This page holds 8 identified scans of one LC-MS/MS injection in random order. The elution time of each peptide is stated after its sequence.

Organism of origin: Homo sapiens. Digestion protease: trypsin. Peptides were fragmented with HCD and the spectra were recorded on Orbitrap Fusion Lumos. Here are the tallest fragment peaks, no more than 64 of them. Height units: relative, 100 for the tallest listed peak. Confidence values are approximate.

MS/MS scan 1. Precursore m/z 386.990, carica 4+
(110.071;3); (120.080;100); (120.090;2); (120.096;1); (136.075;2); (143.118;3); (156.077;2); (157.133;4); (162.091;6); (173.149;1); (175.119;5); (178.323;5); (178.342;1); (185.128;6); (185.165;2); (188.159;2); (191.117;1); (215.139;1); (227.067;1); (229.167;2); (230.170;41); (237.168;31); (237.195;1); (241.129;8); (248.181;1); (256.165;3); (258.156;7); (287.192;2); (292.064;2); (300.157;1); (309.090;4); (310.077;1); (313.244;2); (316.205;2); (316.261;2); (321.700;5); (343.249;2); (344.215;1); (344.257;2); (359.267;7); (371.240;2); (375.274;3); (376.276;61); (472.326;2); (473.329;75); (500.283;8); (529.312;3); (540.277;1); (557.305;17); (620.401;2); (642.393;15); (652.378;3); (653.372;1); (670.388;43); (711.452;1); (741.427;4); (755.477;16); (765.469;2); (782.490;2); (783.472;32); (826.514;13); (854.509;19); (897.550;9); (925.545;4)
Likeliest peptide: TRIEGLLAAFPK(+229.16), probability 0.99
Assigned peaks: immonium F at 120.080, y2 at 473.329, y1 at 376.276, b6 at 670.388, tag ion at 230.170, b7 at 783.472, y2^2 at 237.168, b8 at 854.509, b5 at 557.305, a7 at 755.477, a6 at 642.393, a8 at 826.514, a9 at 897.550, b4 at 500.283, b2-NH3 at 241.129, b2 at 258.156, int LA at 185.128, int LA-CO at 157.133, b9 at 925.545, int LAA at 256.165, a5 at 529.312, b6-H2O at 652.378, b3 at 371.240, a3 at 343.249, b7-H2O at 765.469, y3 at 620.401, b5-NH3 at 540.277, int IEG at 300.157
Elution time: 62.3 minutes

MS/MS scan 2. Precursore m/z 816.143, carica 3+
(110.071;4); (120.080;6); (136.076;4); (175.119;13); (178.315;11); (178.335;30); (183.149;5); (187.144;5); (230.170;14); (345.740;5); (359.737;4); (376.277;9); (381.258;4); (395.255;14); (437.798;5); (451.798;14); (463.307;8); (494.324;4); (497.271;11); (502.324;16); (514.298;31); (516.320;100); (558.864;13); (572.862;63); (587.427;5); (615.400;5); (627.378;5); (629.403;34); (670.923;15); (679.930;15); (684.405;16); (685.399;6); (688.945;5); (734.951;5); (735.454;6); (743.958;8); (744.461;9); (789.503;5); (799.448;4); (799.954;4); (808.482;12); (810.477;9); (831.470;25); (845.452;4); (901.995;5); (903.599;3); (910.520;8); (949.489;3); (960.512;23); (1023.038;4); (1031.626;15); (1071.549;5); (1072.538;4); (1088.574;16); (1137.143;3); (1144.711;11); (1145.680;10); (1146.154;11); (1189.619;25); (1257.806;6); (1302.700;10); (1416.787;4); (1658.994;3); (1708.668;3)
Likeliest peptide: (+229.16)-K(+229.16)MALELLTQEFGIPIER, probability 0.99
Assigned peaks: b5^2 at 516.320, b6^2 at 572.862, b7^2 at 629.403, y4 at 514.298, y7 at 831.470, y10 at 1189.619, y8 at 960.512, y9 at 1088.574, y6 at 684.405, b8-H2O^2 at 670.923, b8^2 at 679.930, b5 at 1031.626, b4^2 at 451.798, b3^2 at 395.255, tag ion at 230.170, y1 at 175.119, b10^2 at 808.482, b6 at 1144.711, y4-NH3 at 497.271, y11 at 1302.700, b9^2 13C at 744.461, b9^2 at 743.958, b12^2 at 910.520, b7 at 1257.806, immonium F at 120.080, b9-H2O^2 13C at 735.454, y9-NH3 at 1071.549, b3 at 789.503, y5 at 627.378, b1 at 587.427, b9-H2O^2 at 734.951, b10-NH3^2 at 799.954, b2^2 at 359.737
Elution time: 98.6 minutes

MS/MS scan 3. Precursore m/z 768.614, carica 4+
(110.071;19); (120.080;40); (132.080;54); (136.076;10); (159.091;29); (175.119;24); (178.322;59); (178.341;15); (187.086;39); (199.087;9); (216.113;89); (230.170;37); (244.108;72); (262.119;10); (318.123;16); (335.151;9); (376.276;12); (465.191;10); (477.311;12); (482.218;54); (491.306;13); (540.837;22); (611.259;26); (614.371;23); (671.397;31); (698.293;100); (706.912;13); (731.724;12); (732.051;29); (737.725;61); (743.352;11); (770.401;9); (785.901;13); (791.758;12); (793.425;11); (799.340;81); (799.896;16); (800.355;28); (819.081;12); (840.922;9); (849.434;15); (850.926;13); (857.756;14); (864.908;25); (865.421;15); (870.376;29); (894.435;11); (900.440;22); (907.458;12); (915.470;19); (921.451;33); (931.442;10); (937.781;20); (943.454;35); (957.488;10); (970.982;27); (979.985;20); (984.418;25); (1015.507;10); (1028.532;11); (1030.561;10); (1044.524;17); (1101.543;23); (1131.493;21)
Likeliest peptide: GWEEDEDPERK(+229.16)GAIVFNATSEFC(+57.02)R, probability 0.99
Assigned peaks: y5 at 698.293, a2 at 216.113, y6 at 799.340, b2 at 244.108, y17^3 at 737.725, y3 at 482.218, immonium F at 120.080, tag ion at 230.170, y22^3 at 943.454, b14^2 at 921.451, immonium W at 159.091, y7 at 870.376, b15^2 at 970.982, y4 at 611.259, b13^2 at 864.908, y8 at 984.418, y1 at 175.119, b17^2 at 1101.543, y21^3 at 900.440, y9 at 1131.493, b16^2 at 1044.524, y2-NH3 at 318.123, y19^3 at 819.081, y3-NH3 at 465.191, int FN at 262.119, y2 at 335.151
Elution time: 66.6 minutes

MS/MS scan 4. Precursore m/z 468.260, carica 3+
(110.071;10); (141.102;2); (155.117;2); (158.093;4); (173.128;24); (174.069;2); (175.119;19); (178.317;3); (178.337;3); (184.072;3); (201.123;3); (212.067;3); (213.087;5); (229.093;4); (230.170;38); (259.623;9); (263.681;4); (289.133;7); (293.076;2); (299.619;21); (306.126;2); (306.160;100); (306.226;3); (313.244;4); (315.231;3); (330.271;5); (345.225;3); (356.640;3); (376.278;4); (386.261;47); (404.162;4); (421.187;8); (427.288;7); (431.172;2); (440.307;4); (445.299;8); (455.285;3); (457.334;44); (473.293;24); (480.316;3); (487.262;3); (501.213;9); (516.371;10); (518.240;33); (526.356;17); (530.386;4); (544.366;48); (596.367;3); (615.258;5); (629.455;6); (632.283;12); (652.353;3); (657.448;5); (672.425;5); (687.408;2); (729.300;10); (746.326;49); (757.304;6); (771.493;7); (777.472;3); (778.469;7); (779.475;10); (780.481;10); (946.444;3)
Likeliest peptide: VK(+229.16)SINNPDMR, probability 0.99
Assigned peaks: y2 at 306.160, y6 at 746.326, b3 at 544.366, b2 at 457.334, tag ion at 230.170, y4 at 518.240, int SI-CO at 173.128, y1 at 175.119, b3-H2O at 526.356, y5 at 632.283, y6-NH3 at 729.300, a3 at 516.371, y4-NH3 at 501.213, y4^2 at 259.623, y3 at 421.187, int K(+229.16)S at 445.299, int K(+229.16)S-H2O at 427.288, b5 at 771.493, y2-NH3 at 289.133, a4 at 629.455, int PD at 213.087, y5-NH3 at 615.258, int K(+229.16)SIN at 672.425, b4 at 657.448, y1-NH3 at 158.093, b3-H2O^2 at 263.681, b2-NH3 at 440.307, int NN at 229.093, y3-NH3 at 404.162, y8 at 946.444, y9^2 at 652.353, int SI at 201.123
Elution time: 24.2 minutes

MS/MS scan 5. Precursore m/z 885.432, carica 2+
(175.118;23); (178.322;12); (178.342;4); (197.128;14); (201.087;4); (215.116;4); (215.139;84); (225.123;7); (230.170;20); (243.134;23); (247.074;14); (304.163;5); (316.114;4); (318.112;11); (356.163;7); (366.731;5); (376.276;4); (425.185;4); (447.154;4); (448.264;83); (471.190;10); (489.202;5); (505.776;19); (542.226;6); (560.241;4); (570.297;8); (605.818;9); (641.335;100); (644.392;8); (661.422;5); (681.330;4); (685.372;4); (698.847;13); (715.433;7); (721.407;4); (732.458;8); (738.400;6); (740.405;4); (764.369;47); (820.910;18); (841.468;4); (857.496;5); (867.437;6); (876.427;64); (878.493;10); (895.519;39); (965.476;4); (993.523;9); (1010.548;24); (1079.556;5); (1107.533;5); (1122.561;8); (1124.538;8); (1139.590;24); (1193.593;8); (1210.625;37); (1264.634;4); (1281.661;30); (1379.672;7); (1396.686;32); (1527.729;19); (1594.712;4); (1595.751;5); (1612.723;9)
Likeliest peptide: EIMDAAEDYAK(+229.16)ER, probability 0.99
Assigned peaks: y9^2 at 641.335, a2 at 215.139, prec-H2O^2 at 876.427, y11^2 at 764.369, y5 at 895.519, y8 at 1210.625, y10 at 1396.686, y9 at 1281.661, y7 at 1139.590, y6 at 1010.548, y1 at 175.118, b2 at 243.134, tag ion at 230.170, y6^2 at 505.776, y11 at 1527.729, y12^2 at 820.910, int MD at 247.074, y10^2 at 698.847, int MDA at 318.112, b4-H2O at 471.190, y5-NH3 at 878.493, y8^2 at 605.818, y6-NH3 at 993.523, y4 at 732.458, y7-NH3 at 1122.561, y7^2 at 570.297, y8-NH3 at 1193.593, y3-NH3 at 644.392, y10-NH3 at 1379.672, b2-H2O at 225.123, b3-H2O at 356.163, y4-NH3 at 715.433, b5-H2O at 542.226, y3 at 661.422, b4 at 489.202, b12 at 1595.751, y2 at 304.163, y9-NH3 at 1264.634, int YAK(+229.16)E at 721.407, b5 at 560.241, int AE at 201.087, int AED at 316.114
Elution time: 42.5 minutes

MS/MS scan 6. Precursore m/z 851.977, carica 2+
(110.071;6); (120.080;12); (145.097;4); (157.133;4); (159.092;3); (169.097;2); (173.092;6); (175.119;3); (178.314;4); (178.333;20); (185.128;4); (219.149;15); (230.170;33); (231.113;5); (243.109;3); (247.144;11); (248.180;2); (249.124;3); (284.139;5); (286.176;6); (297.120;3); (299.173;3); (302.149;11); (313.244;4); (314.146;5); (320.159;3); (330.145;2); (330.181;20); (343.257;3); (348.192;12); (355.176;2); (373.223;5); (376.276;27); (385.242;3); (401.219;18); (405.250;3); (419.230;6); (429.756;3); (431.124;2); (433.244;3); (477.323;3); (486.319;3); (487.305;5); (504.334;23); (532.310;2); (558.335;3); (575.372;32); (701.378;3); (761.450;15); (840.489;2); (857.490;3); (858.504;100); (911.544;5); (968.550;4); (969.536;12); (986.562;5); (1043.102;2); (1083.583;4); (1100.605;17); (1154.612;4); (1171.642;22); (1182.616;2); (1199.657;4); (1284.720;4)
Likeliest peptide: VFTAIANQPWAQK(+229.16), probability 0.99
Assigned peaks: y5 at 858.504, tag ion at 230.170, y3 at 575.372, y1 at 376.276, y2 at 504.334, y8 at 1171.642, b3-H2O at 330.181, b4-H2O at 401.219, y7 at 1100.605, a2 at 219.149, y4 at 761.450, b3 at 348.192, y6-NH3 at 969.536, immonium F at 120.080, b2 at 247.144, int FTA-H2O at 302.149, int TA at 173.092, int TAI at 286.176, b4 at 419.230, int PW at 284.139, y2-NH3 at 487.305, int ANQ at 314.146, int FT-H2O at 231.113, y6 at 986.562, y8-NH3 at 1154.612, int AI at 185.128, int AI-CO at 157.133, y9 at 1284.720, y7-NH3 at 1083.583, int TA-CO at 145.097, int NQ at 243.109, int FTA at 320.159, int FT at 249.124, immonium W at 159.092, int IAN at 299.173, int FTAI at 433.244, b5 at 532.310, int PWA at 355.176
Elution time: 59.7 minutes

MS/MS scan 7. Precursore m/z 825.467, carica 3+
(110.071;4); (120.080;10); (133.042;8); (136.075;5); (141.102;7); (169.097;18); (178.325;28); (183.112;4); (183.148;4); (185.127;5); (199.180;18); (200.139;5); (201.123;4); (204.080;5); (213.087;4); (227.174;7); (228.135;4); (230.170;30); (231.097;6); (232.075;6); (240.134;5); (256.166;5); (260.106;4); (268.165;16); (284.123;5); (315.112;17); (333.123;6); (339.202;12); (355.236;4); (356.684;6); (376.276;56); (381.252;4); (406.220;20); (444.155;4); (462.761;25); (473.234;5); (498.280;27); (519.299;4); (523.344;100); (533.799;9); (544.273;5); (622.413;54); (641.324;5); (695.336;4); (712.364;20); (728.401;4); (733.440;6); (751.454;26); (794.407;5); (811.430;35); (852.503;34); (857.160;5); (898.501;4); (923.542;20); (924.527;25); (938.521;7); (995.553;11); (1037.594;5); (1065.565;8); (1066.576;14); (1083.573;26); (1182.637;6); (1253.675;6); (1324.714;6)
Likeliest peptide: IIPAVASTNAVIAAVC(+57.02)ATEVFK(+229.16), probability 0.99
Assigned peaks: y2 at 523.344, y1 at 376.276, y3 at 622.413, y5 at 852.503, tag ion at 230.170, y7 at 1083.573, y4 at 751.454, y6 at 923.542, int PA at 169.097, a2 at 199.180, int C(+57.02)AT-H2O at 315.112, int PAV at 268.165, int PAVA at 339.202, immonium F at 120.080, y7-H2O at 1065.565, immonium C(cam) at 133.042, b2 at 227.174, int PA-CO at 141.102, y4-H2O at 733.440, int C(+57.02)A at 232.075, int TE at 231.097, int C(+57.02)AT at 333.123, y8 at 1182.637, y9 at 1253.675, y10 at 1324.714, int IA at 185.127, int C(+57.02)A-CO at 204.080, b11 at 1037.594, int IAA at 256.166, int VC(+57.02) at 260.106, int IPAV at 381.252, int TE-H2O at 213.087, int AVIA at 355.236
Elution time: 103.6 minutes

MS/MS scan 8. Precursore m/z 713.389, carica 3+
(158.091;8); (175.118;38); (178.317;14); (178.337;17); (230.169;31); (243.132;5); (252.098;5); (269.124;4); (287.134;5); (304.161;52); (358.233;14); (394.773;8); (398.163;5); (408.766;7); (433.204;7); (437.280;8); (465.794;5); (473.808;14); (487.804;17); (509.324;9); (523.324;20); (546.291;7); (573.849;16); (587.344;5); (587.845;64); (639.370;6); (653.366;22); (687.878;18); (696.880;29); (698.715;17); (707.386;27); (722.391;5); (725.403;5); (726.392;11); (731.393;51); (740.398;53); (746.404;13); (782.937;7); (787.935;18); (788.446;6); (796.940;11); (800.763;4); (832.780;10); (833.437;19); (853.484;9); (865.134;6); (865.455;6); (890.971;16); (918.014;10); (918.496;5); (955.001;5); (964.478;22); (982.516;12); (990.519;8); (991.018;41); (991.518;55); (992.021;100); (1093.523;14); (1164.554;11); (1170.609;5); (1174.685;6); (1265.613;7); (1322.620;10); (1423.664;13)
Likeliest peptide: (+229.16)-QK(+229.16)TGTAEMSSILEER, probability 0.99
Assigned peaks: b7^2 at 587.845, b10^2 at 740.398, y2 at 304.161, b10-H2O^2 at 731.393, y1 at 175.118, tag ion at 230.169, b9^2 at 696.880, prec-H2O^3 at 707.386, y8 at 964.478, b8^2 at 653.366, b6^2 at 523.324, y7 at 833.437, b11-H2O^2 at 787.935, b9-H2O^2 at 687.878, b5^2 at 487.804, y14^2 at 890.971, y9 at 1093.523, b1 at 358.233, y13 at 1423.664, y6 at 746.404, b14^2 at 982.516, b11^2 at 796.940, y10 at 1164.554, y12 at 1322.620, b13^2 at 918.014, b12^2 at 853.484, b4^2 at 437.280, y1-NH3 at 158.091, y3 at 433.204, y4 at 546.291, y11 at 1265.613, b3^2 at 408.766, b7 at 1174.685, int LE at 243.132, y2-NH3 at 287.134
Elution time: 46.9 minutes